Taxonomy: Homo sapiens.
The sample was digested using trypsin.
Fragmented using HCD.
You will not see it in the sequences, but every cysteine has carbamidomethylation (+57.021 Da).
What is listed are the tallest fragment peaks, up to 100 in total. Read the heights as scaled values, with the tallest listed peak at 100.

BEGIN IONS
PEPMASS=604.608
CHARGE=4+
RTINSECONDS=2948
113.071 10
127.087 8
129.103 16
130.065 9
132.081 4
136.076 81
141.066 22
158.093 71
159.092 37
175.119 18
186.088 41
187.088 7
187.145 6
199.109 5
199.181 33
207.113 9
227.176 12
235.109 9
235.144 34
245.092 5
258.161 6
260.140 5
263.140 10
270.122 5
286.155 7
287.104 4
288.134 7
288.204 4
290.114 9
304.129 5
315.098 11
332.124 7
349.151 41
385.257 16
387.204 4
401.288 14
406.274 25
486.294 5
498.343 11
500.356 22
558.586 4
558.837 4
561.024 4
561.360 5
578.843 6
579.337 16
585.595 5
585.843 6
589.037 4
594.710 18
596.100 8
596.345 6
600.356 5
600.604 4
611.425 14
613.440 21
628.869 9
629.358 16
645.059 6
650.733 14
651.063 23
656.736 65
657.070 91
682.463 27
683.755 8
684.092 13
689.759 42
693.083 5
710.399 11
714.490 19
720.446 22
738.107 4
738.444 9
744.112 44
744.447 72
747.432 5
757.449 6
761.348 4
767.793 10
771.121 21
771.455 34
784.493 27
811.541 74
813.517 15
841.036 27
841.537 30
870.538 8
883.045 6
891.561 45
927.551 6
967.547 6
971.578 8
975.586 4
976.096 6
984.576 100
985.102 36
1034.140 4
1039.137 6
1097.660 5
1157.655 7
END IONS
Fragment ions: 136.08 Y immonium; 158.09 a2; 159.09 W immonium; 175.12 y1; 186.09 b2; 199.11 internal PT; 199.18 internal IL-28; 207.11 internal AY-28; 227.18 internal IL; 235.11 internal AY; 235.14 internal YV-28; 258.16 internal VW-28; 260.14 internal WT-28; 263.14 internal YV; 270.12 internal WT-18; 286.16 internal VW; 288.13 internal WT; 288.20 y2; 332.12 b3-17; 349.15 b3; 387.20 internal VWT; 401.29 y3; 406.27 y7(2+); 500.36 y4; 561.02 y14(3+); 561.36 y14(3+) M+1; 594.71 y15(3+); 600.36 parent-17(4+); 600.60 parent-17(4+) M+1; 613.44 y5; 656.74 y16(3+); 657.07 y16(3+) M+1; 689.76 y17(3+); 714.49 y6; 720.45 y12(2+); 744.11 y18(3+); 744.45 y18(3+) M+1; 767.79 y19(3+); 784.49 y13(2+); 811.54 y7; 841.04 y14(2+); 841.54 y14(2+) M+1; 883.05 y15-17(2+); 891.56 y15(2+); 975.59 y16-18(2+); 976.10 y16-17(2+); 1034.14 y17(2+)
Proposed sequence: NAYVWTLKGRTWKPTLVILR, probability 0.99
Modifications: none
Elemental formula: C115H183N31O26
Monoisotopic mass: 2414.3951 Da
Explained intensity: 64%
Bond coverage: 15 of 19
From protein: Actin-related protein 2/3 complex subunit 1B (ARPC1B, O15143)
Position in protein: 75-94
Observed mass: 2414.403 Da
Stretches of unproven order: G9-K13